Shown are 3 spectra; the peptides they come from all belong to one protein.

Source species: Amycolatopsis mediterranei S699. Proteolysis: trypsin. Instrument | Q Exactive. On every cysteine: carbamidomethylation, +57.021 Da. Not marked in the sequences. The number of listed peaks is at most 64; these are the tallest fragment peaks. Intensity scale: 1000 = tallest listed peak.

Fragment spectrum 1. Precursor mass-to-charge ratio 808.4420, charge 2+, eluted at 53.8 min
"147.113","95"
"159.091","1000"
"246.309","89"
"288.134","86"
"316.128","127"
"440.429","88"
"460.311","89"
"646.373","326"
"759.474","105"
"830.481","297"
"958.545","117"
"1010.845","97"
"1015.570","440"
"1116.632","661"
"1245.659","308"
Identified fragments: y1 +K 147.113 | y4 +SLL 460.311 | y6 +AD 646.373 | y7 +L 759.474 | y9 +QA 958.545 | y10 +G 1015.570 | y11 +T 1116.632 | y12 +E 1245.659 | int WE-CO 288.134 | int WE 316.128 | immonium W 159.091
Candidate peptides: {"LAWETGQALADSLLK": "99%"}

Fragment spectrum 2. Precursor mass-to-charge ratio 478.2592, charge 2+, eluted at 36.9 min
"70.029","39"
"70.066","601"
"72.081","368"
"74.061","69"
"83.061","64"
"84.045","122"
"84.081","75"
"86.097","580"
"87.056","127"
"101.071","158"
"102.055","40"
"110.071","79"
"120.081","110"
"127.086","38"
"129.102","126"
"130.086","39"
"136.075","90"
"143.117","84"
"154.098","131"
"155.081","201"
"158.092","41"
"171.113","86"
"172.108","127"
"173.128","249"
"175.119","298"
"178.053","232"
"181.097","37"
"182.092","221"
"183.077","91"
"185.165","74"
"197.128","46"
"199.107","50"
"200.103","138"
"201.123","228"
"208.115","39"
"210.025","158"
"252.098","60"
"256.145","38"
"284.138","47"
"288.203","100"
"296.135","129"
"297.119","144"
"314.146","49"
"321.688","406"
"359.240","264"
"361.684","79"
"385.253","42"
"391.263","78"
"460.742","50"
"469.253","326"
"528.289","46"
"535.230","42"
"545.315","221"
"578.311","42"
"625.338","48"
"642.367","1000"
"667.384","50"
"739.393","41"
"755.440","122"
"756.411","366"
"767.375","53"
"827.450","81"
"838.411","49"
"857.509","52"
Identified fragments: y1 +R 175.119 | y2 +L 288.203 | y3 +A 359.240 | y4 +W 545.315 | y5 +P 642.367 | y5^2 321.688 | y6 +N 756.411 | y7 +A 827.450 | b2 +QA 200.103 | b3 +N 314.146 | y1-NH3 158.092 | y4-NH3 528.289 | y5-NH3 625.338 | y6-NH3 739.393 | b2-H2O 182.092 | b2-NH3 183.077 | b3-H2O 296.135 | b3-NH3 297.119 | a1 101.071 | a2 172.108 | prec-H2O^2 469.253 | int PW-CO 256.145 | int PW 284.138 | immonium P 70.066 | immonium Q-NH3 84.045 | immonium L/I 86.097 | immonium N 87.056
Candidate peptides: {"QANPWALR": "99%"}

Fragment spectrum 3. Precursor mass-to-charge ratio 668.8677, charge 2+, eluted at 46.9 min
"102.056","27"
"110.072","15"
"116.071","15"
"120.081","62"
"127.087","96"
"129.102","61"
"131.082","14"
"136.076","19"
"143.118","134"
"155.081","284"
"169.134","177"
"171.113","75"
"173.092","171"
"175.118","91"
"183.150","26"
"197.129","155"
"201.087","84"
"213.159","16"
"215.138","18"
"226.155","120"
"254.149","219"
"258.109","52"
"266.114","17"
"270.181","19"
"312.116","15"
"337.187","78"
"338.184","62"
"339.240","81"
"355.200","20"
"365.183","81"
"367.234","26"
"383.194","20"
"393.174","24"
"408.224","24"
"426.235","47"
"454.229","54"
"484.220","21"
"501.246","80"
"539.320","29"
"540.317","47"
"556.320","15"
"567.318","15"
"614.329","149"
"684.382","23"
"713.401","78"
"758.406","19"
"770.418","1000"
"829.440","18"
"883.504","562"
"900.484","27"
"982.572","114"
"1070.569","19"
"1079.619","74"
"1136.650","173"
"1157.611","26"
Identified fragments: y1 +R 175.118 | y2 +Y 338.184 | y3 +Y 501.246 | y4 +L 614.329 | y5 +V 713.401 | y6 +G 770.418 | y7 +I 883.504 | y8 +V 982.572 | y9 +P 1079.619 | y9^2 540.317 | y10 +G 1136.650 | b2 +AE 201.087 | b3 +G 258.109 | b5 +PV 454.229 | b6 +I 567.318 | y3-NH3 484.220 | a2 173.092 | a5 426.235 | a6 539.320 | int GP-CO 127.087 | int IG-CO 143.118 | int GP 155.081 | int PV-CO 169.134 | int IG 171.113 | int PV 197.129 | int VI 213.159 | int GPV 254.149 | int VIG 270.181 | int GPVI 367.234 | int EGPV 383.194 | immonium E 102.056 | immonium Y 136.076
Candidate peptides: {"AEGPVIGVLYYR": "99%"}

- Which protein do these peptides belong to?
  Cobaltochelatase subunit CobN (cobN, A0A9R0P3W8).

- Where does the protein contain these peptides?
  AEGPVIGVLYYR (145-156), LAWETGQALADSLLK (810-824), QANPWALR (1140-1147).

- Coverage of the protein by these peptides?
  Covered residues: 35/1187 (3%).